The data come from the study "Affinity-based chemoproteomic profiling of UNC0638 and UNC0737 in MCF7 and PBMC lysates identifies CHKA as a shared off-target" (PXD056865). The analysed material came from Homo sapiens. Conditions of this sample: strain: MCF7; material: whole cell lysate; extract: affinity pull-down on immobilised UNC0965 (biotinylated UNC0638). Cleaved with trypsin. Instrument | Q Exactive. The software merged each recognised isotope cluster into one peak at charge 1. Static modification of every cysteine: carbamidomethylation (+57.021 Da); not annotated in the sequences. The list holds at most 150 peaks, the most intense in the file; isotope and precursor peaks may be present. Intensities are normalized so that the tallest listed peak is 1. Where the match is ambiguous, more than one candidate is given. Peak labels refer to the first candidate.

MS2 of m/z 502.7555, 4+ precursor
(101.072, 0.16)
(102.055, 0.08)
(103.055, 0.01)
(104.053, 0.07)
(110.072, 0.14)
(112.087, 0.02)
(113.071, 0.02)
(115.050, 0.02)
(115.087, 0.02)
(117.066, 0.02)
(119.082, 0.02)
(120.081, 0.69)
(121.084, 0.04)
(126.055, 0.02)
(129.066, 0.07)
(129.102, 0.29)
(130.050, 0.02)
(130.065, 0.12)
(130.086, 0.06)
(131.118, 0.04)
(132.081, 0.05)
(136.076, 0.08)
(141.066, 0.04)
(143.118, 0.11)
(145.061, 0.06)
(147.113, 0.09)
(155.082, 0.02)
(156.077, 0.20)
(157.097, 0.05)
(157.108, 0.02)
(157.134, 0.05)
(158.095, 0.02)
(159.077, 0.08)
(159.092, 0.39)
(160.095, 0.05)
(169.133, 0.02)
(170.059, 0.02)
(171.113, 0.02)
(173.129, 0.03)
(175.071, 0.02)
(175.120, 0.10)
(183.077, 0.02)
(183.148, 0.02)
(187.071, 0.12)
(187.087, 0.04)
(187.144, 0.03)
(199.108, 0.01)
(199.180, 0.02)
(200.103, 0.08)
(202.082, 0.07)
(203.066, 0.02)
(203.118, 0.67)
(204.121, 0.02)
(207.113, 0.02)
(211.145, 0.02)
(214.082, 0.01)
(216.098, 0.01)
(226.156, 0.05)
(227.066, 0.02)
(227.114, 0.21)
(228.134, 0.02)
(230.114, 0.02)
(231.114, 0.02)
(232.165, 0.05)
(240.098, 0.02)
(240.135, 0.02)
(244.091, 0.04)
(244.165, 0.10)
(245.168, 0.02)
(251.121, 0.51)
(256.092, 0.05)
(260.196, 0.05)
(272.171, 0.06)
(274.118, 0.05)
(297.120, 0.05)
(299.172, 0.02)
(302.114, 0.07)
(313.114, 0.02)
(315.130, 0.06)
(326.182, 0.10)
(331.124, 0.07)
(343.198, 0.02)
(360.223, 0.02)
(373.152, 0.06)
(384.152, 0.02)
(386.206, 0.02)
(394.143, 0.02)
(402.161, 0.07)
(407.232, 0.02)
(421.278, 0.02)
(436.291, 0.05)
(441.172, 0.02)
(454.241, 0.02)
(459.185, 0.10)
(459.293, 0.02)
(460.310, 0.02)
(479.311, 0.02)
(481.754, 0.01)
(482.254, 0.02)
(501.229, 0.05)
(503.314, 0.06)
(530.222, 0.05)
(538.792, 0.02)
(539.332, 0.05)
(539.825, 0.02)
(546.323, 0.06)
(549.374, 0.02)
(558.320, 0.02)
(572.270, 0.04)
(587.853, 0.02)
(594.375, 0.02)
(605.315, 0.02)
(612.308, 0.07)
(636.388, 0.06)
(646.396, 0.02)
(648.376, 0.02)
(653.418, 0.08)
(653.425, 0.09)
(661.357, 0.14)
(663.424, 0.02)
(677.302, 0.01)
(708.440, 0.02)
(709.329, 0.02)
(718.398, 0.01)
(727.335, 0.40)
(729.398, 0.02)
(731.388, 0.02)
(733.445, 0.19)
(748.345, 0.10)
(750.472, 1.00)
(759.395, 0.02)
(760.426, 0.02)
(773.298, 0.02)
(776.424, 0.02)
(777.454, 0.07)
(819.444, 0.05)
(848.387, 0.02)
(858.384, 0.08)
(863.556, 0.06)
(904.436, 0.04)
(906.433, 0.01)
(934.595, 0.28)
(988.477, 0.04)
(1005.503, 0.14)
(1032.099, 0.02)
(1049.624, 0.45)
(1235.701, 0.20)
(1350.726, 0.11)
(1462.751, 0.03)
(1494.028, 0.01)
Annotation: 101.072: imm. Q, 102.055: imm. E, 112.087: imm. R-NH3, 117.066: a2, 145.061: b2, 157.108: y1-H2O, 159.092: imm. W, 160.095: imm. W M+1, 175.120: y1, 202.082: b3, 244.091: int(GGE), 272.171: y2, 297.120: int(GEQ-H2O), 313.114: b4-H2O, 315.130: int(GEQ), 331.124: b4, 373.152: int(WDA), 436.291: int(LPPK), 441.172: b5-H2O, 459.185: b5, 479.311: int(PPKR), 530.222: b6, 636.388: y5-NH3, 653.418: y5, 731.388: y12-NH3++, 733.445: y6-NH3, 750.472: y6, 773.298: b8, 863.556: y7, 934.595: y8, 1049.624: y9, 1235.701: y10, 1350.726: y11
Peptide matches:
  SGGEQAQDWDALPPKRPR [0.99]
Theoretical neutral mass: 2006.9922 Da | Mass error: +0.3 ppm | Share of listed intensity explained: 36% | Order not fixed by the main ion series: S1-G2, P14-R16